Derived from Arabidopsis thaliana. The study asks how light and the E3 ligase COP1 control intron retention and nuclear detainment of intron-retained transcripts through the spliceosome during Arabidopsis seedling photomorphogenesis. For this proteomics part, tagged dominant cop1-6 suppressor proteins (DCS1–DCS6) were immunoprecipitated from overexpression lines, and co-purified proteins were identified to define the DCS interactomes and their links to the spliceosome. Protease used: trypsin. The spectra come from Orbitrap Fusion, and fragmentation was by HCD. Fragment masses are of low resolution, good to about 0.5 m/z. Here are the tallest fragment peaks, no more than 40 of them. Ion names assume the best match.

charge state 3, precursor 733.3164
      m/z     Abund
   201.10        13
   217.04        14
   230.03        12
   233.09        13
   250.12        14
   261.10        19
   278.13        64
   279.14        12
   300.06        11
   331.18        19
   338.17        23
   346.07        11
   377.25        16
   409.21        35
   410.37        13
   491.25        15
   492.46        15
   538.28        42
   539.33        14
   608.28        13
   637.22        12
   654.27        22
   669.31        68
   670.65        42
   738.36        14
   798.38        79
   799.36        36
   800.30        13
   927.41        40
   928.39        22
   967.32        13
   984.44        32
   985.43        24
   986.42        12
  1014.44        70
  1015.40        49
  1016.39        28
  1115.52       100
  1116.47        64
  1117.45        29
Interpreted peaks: 338.17: y2; 409.21: y3; 538.28: y4; 669.31: y5; 798.38: y6; 927.41: y7; 1014.44: y8; 1115.52: y9; 278.13: b2; 377.25: b3; 491.25: b4; 654.27: b5; 984.44: b8; 261.10: b2-NH3; 637.22: b5-NH3; 738.36: b6-NH3; 967.32: b8-NH3; 250.12: a2; 410.37: y3 13C; 539.33: y4 13C; 799.36: y6 13C; 928.39: y7 13C; 985.43: b8 13C; 1015.40: y8 13C; 1116.47: y9 13C
Interpretation: YNVNYTNDVTSEEMEAYR
Certainty: 0.99
PTMs: none; Formula: C93H136N24O36S; Error: +0.2 ppm; Intensity explained: 78%; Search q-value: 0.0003; Observed mass: 2196.927 Da